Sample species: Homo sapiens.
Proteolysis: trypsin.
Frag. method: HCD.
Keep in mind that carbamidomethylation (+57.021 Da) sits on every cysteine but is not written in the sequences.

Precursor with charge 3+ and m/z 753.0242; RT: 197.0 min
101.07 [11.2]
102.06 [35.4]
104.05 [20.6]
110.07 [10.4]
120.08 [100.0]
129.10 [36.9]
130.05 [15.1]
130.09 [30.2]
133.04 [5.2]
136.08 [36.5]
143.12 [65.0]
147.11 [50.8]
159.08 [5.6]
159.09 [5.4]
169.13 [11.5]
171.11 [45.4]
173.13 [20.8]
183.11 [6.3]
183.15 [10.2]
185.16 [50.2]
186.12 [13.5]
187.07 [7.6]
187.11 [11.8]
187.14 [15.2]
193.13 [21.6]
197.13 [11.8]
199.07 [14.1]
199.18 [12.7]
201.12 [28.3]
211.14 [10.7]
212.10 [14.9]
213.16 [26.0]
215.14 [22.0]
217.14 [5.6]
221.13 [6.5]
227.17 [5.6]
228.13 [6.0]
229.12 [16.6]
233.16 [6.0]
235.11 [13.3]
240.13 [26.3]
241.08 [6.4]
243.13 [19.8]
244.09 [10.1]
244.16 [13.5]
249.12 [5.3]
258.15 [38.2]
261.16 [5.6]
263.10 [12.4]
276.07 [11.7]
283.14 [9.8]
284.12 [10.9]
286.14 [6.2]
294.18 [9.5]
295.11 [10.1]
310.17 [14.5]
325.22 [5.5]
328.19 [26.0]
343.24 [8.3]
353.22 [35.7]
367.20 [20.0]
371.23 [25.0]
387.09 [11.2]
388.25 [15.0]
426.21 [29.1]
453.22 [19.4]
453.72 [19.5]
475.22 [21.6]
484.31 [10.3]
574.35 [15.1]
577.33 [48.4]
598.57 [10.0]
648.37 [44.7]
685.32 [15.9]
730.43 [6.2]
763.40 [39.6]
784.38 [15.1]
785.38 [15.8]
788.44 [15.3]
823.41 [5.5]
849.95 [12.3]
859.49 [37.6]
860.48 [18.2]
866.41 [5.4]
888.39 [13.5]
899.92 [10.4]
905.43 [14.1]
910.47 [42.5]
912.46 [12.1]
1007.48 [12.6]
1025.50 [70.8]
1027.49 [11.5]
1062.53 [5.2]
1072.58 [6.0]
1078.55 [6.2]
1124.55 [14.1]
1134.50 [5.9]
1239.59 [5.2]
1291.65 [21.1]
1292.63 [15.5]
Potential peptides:
1. AVSIIECDMNVDFDAPLGYK (0.99)
Chemical formula: C99H153N23O33S2; Error: +2.9 ppm; Cleavages seen: 13 of 19; Organism: Homo sapiens; Order taken from the database: A1-V2, E6-D8, M9-V11, P16-L17
Labelled peaks: imm F 120.08 | y9 1025.50 | a2 143.12 | y1 147.11 | y5 577.33 | b2 171.11 | y6 648.37 | y8 910.47 | y7 763.40 | b3 258.15 | y1-H2O 129.10 | imm Y 136.08 | b4-H2O 353.22 | imm E 102.06 | y1-NH3 130.09 | internal SI 201.12 | b3-H2O 240.13 | b4 371.23 | internal IE-CO 215.14 | internal SI-CO 173.13 | imm M 104.05 | y3 367.20 | internal IE 243.13 | y12++ 685.32 | y2 310.17 | internal DF-CO 235.11 | internal II-CO 199.18 | y9-H2O 1007.48 | internal DF 263.10 | internal VS 187.11 | internal CD 276.07 | internal DAP 284.12 | internal PL 211.14 | b5 484.31 | internal PL-CO 183.15 | a4 343.24 | internal DA 187.07 | internal SI-H2O 183.11 | internal II 227.17 | internal DA-CO 159.08 | imm C(cam) 133.04